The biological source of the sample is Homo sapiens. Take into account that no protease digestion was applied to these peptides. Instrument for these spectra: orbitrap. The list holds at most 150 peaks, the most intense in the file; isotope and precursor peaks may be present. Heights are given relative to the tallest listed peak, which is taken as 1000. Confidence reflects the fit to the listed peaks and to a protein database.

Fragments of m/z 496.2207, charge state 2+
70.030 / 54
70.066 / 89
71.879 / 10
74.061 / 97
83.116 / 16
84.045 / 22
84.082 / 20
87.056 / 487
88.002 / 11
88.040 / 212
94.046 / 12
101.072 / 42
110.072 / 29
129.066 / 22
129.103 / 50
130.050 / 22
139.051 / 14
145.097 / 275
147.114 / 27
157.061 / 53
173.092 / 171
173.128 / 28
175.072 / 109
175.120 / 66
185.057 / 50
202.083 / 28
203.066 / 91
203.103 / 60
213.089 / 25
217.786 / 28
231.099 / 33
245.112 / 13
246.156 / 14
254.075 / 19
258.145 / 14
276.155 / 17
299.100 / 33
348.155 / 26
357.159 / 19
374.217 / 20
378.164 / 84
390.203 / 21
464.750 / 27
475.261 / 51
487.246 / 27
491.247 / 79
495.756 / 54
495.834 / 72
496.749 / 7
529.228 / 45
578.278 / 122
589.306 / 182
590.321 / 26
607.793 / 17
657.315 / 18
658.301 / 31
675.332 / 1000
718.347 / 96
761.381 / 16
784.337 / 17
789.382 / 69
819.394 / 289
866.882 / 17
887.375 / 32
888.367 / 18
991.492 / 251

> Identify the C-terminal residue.
Lysine (K)

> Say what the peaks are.
147.114	y_1
276.155	y_2
390.203	y_3
491.247	y_4
578.278	y_5
675.332	y_6
789.382	y_7
203.066	b_2
129.103	y_1-H2O
258.145	y_2-H2O
657.315	y_6-H2O
658.301	y_6-NH3
185.057	b_2-H2O
299.100	b_3-H2O
88.040	a_1
175.072	a_2
529.228	int PSTNE
70.066	imm. P
74.061	imm. T
84.045	imm. E-H2O
84.082	imm. K-NH3
87.056	imm. N

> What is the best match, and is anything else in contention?
DSNPSTNEK
Match confidence: 0.99

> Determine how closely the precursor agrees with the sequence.
With a calculated m/z of 496.2200, the error comes to +1.4 ppm.

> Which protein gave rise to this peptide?
Dedicator of cytokinesis protein 10 (DOCK10, Q96BY6), residues 1294 to 1302.

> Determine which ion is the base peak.
Assignment for m/z 675.332: y_6, i.e. the last 6 residues (PSTNEK), charge 1+.